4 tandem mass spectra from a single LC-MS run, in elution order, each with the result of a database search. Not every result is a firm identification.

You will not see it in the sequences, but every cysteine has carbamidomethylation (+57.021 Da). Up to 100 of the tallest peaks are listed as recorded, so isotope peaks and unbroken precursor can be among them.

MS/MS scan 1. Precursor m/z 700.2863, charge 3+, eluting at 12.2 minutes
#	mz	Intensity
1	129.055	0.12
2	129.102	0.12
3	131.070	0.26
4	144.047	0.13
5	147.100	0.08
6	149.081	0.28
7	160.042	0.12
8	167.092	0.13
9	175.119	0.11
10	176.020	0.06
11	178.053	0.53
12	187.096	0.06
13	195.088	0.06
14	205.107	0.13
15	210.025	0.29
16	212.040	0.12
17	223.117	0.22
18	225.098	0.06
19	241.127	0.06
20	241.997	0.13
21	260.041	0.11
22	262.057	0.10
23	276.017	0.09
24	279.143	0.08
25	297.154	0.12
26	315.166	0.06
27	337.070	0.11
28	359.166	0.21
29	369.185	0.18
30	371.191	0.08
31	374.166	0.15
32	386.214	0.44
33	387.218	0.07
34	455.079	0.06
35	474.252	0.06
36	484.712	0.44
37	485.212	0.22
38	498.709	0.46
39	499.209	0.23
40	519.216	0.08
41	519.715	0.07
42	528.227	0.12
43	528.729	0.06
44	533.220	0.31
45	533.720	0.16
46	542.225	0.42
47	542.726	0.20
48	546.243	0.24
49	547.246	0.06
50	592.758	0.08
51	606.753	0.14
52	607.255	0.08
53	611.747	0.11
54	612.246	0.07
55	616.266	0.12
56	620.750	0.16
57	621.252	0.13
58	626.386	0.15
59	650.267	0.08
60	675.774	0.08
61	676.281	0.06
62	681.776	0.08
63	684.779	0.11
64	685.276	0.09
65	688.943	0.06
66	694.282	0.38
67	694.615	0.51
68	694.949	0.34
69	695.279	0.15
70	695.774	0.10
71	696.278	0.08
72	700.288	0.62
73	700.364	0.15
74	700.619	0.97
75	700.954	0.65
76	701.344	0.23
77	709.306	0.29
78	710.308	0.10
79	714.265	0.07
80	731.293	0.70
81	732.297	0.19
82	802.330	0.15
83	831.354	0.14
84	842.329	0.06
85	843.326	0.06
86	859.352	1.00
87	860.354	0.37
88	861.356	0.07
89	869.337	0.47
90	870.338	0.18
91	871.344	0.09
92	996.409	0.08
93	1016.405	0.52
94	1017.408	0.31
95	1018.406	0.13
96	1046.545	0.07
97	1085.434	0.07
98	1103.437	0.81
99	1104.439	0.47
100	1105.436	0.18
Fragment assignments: 167.092 GH-CO internal, 175.119 y1+, 195.088 GH internal, 225.098 HS internal, 359.166 b3+, 369.185 y4-NH3+, 386.214 y4+, 387.218 y4+ iso1, 498.709 b10++, 499.209 b10++ iso1, 533.220 b11-H2O++, 533.720 b11-H2O++ iso1, 542.225 b11++, 542.726 b11++ iso1, 546.243 y5+, 547.246 y5+ iso1, 606.753 b12-H2O++, 607.255 b12-H2O++ iso1, 611.747 y10-H2O++, 612.246 y10-H2O++ iso1, 616.266 b6+, 620.750 y10++, 621.252 y10++ iso1, 675.774 y12-H2O++, 676.281 y12-H2O++ iso1, 684.779 y12++, 685.276 y12++ iso1, 694.282 prec-H2O+++, 694.615 prec-H2O+++ iso1, 694.949 prec-H2O+++ iso2, 695.279 prec-H2O+++ iso3, 700.288 prec+++, 700.619 prec+++ iso1, 700.954 prec+++ iso2, 709.306 y6+, 710.308 y6+ iso1, 714.265 b7-NH3+, 731.293 b7+, 732.297 b7+ iso1, 802.330 b8+, 831.354 a9+, 842.329 b9-NH3+, 859.352 b9+, 860.354 b9+ iso1, 861.356 b9+ iso2, 869.337 y7+, 870.338 y7+ iso1, 871.344 y7+ iso2, 996.409 b10+, 1016.405 y8+, 1017.408 y8+ iso1, 1018.406 y8+ iso2, 1085.434 y9-H2O+, 1103.437 y9+, 1104.439 y9+ iso1, 1105.436 y9+ iso2
Candidates, best first:
1. RSDAGEDAGHSFCYCPGGR | 0.99
Elemental formula: C84H123N29O31S2
Order taken from the database: R1-D3, A4-E6, P16-G18

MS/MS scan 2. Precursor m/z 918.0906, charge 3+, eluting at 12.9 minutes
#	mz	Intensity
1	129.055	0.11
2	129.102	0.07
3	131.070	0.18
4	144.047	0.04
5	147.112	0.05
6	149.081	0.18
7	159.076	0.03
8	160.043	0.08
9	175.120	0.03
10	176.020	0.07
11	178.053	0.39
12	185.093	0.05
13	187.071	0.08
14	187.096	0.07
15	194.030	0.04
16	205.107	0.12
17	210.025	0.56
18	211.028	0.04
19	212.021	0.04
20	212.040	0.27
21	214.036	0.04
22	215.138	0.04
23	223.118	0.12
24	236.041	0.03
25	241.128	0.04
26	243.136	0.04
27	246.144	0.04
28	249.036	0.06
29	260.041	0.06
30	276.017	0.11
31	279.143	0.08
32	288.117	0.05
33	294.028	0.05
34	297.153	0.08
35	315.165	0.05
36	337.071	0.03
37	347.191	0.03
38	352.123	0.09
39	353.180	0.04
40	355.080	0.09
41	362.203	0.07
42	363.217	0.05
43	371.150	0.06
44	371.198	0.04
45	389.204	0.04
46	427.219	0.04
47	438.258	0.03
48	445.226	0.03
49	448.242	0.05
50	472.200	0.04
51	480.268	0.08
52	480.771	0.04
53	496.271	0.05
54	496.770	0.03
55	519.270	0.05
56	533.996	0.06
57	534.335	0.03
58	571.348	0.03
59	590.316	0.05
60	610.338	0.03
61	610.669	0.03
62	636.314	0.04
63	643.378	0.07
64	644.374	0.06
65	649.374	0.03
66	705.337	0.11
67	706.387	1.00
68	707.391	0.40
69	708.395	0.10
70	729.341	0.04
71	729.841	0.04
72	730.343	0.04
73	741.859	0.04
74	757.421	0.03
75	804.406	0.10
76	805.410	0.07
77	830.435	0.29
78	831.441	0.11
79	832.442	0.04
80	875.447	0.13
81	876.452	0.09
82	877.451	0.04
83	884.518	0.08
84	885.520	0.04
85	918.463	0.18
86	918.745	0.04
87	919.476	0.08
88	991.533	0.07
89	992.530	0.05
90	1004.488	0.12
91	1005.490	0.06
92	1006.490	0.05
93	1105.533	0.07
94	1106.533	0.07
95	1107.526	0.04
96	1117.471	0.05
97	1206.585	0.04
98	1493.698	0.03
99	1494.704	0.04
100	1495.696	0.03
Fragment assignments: 129.102 y1-H2O+, 147.112 y1+, 215.138 a2+, 243.136 b2+, 362.203 y3+, 496.271 y9++, 496.770 y9++ iso1, 643.378 y6+, 757.421 y7+, 991.533 y9+, 992.530 y9+ iso1, 1117.471 b9+
Candidates, best first:
1. IESYQEHETPGNSMGTPHNPAISQK | 0.90
Elemental formula: C116H178N34O42S
Order taken from the database: I1-E2, S3-T9, P10-T16, P17-H18, P20-I22, S23-Q24
Probable co-eluting peptide: TLKGETTTEAVDAATAEK (2+, m/z 918.46): 347.191 y3+, 448.242 y4+, 590.316 y6+, 705.337 y7+, 804.406 y8+, 832.442 b8+, 875.447 y9+, 1004.488 y10+, 1105.533 y11+, 1206.585 y12+, 1493.698 y15+

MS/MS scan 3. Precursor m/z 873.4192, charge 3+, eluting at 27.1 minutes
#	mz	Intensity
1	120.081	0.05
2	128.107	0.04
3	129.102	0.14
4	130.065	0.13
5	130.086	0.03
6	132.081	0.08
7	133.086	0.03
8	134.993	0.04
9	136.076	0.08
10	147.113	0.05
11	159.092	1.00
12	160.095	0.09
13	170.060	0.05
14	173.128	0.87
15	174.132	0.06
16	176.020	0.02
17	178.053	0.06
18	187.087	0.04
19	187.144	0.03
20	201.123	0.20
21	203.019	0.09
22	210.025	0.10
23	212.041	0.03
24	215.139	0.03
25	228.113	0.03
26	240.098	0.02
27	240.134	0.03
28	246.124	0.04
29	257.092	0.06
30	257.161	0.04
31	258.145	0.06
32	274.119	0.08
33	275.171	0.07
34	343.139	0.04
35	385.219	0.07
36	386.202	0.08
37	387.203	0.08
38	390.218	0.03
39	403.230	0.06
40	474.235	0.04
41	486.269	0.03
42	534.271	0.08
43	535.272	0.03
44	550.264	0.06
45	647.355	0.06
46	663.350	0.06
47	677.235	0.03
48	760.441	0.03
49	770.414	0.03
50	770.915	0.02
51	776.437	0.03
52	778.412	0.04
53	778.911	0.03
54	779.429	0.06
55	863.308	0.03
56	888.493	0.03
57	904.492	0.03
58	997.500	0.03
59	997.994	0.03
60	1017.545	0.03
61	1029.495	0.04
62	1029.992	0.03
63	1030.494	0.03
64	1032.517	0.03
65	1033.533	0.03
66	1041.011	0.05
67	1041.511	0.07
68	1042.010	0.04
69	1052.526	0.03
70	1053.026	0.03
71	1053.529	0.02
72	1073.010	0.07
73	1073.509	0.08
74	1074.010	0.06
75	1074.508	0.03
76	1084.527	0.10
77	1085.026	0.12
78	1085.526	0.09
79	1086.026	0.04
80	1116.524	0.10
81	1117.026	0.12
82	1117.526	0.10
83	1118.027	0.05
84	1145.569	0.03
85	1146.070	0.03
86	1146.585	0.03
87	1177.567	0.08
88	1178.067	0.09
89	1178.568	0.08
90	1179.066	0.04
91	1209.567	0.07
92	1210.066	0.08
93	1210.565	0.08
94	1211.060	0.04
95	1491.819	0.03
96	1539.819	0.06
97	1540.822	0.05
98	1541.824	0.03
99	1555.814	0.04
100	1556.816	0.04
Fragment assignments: 129.102 y1-H2O+, 130.086 y1-NH3+, 147.113 y1+, 159.092 W immonium, 160.095 W immonium iso1, 173.128 a2+, 174.132 a2+ iso1, 201.123 b2+, 246.124 WS-CO internal, 257.161 y2-H2O+, 258.145 y2-NH3+, 274.119 WS internal, 275.171 y2+, 385.219 y3-H2O+, 386.202 y3-NH3+, 387.203 IWS internal, 403.230 y3+, 474.235 b4+, 534.271 y4+, 535.272 y4+ iso1, 647.355 y5+, 760.441 y6+, 770.414 y14++, 770.915 y14++ iso1, 888.493 y7+, 997.500 y18-CH4SO++, 997.994 y18-CH4SO++ iso1, 1017.545 y8+, 1029.495 y18++, 1029.992 y18++ iso1, 1030.494 y18++ iso2, 1041.011 y19-CH4SO++, 1041.511 y19-CH4SO++ iso1, 1042.010 y19-CH4SO++ iso2, 1073.010 y19++, 1073.509 y19++ iso1, 1074.010 y19++ iso2, 1074.508 y19++ iso3, 1084.527 y20-CH4SO++, 1085.026 y20-CH4SO++ iso1, 1085.526 y20-CH4SO++ iso2, 1086.026 y20-CH4SO++ iso3, 1116.524 y20++, 1117.026 y20++ iso1, 1117.526 y20++ iso2, 1118.027 y20++ iso3, 1177.567 y21-CH4SO++, 1178.067 y21-CH4SO++ iso1, 1178.568 y21-CH4SO++ iso2, 1179.066 y21-CH4SO++ iso3, 1209.567 y21++, 1210.066 y21++ iso1, 1210.565 y21++ iso2, 1211.060 y21++ iso3, 1539.819 y14+, 1540.822 y14+ iso1, 1541.824 y14+ iso2
Candidates, best first:
1. SIWSSSM[+15.9949]M[+15.9949]HPGPSALEQLLMQQK | 0.70
2. SIWSSSM[+15.9949]MHPGPSALEQLLM[+15.9949]QQK | 0.20
The site of the modification is ambiguous.

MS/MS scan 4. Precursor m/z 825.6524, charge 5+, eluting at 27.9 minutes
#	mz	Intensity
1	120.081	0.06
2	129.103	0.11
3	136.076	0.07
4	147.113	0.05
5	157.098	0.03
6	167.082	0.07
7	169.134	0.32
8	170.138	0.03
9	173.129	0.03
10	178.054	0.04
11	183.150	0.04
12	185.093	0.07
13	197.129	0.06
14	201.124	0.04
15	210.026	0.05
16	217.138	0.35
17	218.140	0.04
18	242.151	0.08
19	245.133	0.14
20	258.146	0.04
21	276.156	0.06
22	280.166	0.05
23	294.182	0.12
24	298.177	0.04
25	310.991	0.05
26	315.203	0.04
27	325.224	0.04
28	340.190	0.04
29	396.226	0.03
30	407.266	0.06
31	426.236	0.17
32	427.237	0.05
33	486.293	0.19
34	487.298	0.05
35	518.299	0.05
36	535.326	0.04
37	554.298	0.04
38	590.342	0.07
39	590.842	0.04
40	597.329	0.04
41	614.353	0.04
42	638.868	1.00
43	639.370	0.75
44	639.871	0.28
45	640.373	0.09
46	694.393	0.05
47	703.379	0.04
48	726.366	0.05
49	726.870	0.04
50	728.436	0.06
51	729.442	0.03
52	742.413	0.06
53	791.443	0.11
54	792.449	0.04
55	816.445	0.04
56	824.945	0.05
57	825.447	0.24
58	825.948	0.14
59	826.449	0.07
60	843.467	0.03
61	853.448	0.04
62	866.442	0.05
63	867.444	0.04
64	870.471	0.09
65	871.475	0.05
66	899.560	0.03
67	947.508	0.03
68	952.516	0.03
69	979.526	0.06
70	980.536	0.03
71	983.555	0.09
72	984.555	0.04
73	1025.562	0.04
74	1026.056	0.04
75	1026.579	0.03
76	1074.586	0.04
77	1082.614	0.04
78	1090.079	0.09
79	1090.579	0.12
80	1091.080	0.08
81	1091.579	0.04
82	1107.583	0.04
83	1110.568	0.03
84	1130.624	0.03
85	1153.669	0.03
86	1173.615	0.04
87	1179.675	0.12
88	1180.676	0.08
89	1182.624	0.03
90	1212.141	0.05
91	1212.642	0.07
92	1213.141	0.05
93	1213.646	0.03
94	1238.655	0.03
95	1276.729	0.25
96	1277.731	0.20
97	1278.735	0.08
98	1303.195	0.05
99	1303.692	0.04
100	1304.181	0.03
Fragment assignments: 120.081 F immonium, 129.103 y1-H2O+, 136.076 Y immonium, 147.113 y1+, 157.098 PS-CO internal, 167.082 PS-H2O internal, 169.134 PV-CO internal, 170.138 PV-CO internal iso1, 173.129 SL-CO internal, 185.093 PS internal, 197.129 PV internal, 201.124 SL internal, 217.138 a2+, 218.140 a2+ iso1, 242.151 LQ internal, 245.133 b2+, 258.146 y2-H2O+, 276.156 y2+, 280.166 PSL-H2O internal, 294.182 PPV internal, 298.177 PSL internal, 325.224 PVK internal, 340.190 PLE internal, 407.266 PPVI internal, 426.236 PSLQ internal, 427.237 PSLQ internal iso1, 486.293 y4+, 487.298 y4+ iso1, 518.299 KLFE internal, 535.326 PPVIQ internal, 590.342 y10++, 590.842 y10++ iso1, 597.329 y5-NH3+, 614.353 y5+, 638.868 y11++, 639.370 y11++ iso1, 639.871 y11++ iso2, 640.373 y11++ iso3, 694.393 PVIQQQ internal, 703.379 PVKQSY internal, 728.436 PIKLFE internal, 729.442 PIKLFE internal iso1, 742.413 y6+, 853.448 y7-NH3+, 870.471 y7+, 871.475 y7+ iso1, 947.508 b8+, 983.555 y8+, 984.555 y8+ iso1, 1082.614 y9+, 1110.568 b9+, 1179.675 y10+, 1180.676 y10+ iso1, 1212.141 b20++, 1212.642 b20++ iso1, 1213.141 b20++ iso2, 1213.646 b20++ iso3, 1276.729 y11+, 1277.731 y11+ iso1, 1278.735 y11+ iso2
Candidates, best first:
1. IMPVKQSYYLQTQDPIKLFEPSLQPPVIQQQPLEK | 0.90
Elemental formula: C191H303N45O54S
Order taken from the database: I1-M2, P3-Y8, L10-E20, P21-Q24, P32-L33

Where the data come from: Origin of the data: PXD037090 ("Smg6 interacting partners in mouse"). Source species: Mus musculus. The sample: material: testis lysate; treatment: immunoprecipitation with anti-SMG7. The peptides come from proteins digested with trypsin. MS/MS on LTQ Orbitrap Elite, fragmentation by HCD.